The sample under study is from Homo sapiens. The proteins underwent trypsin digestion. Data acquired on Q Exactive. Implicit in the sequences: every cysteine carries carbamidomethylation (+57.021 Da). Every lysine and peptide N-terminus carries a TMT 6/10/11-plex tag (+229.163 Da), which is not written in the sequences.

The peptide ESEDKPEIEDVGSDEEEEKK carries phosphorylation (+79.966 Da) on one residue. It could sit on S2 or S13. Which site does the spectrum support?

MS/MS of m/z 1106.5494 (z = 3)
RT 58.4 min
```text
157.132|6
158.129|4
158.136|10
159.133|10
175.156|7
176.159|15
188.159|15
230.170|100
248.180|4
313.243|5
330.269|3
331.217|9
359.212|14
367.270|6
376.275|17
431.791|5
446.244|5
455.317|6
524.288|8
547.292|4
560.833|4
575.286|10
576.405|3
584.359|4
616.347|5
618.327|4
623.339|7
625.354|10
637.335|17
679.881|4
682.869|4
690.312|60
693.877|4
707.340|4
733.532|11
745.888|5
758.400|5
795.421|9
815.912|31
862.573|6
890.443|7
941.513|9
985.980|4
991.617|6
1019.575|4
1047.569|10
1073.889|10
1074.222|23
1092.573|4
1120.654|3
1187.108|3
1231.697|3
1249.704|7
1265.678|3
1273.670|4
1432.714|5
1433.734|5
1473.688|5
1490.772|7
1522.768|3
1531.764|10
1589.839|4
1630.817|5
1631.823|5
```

Ion evidence (b7²⁺ at 637.335, b4 at 690.312 and b10²⁺ at 815.912) fits S13, not S2. The site turns out to be S13: ESEDKPEIEDVGS(+79.97)DEEEEKK.

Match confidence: 0.99
Annotation: intact tag at 230.170, a1 at 331.217, b1 at 359.212, y2²⁺ at 367.270, y1 at 376.275, y3²⁺ at 431.791, b2 at 446.244, int. KP at 455.317, b5²⁺ at 524.288, a3 at 547.292, y5²⁺ at 560.833, b3 at 575.286, int. KPE at 584.359, y6-H2O²⁺ at 616.347, y6²⁺ at 625.354, b7²⁺ at 637.335, y7²⁺ at 682.869, b4 at 690.312, b8²⁺ at 693.877, y2 at 733.532, y9-H3PO4²⁺ at 745.888, b9²⁺ at 758.400, y10-H3PO4²⁺ at 795.421, b10²⁺ at 815.912, y3 at 862.573, b14-H3PO4²⁺ at 985.980, y4 at 991.617, a5 at 1019.575, b5 at 1047.569, p-H3PO4³⁺ at 1073.889, p-H3PO4³⁺ 13C at 1074.222, y5 at 1120.654, y6-H2O at 1231.697, y6 at 1249.704, y16-H3PO4²⁺ at 1265.678, b7 at 1273.670, y9-H3PO4 at 1490.772, y10-H3PO4 at 1589.839, b10 at 1630.817, b10 13C at 1631.823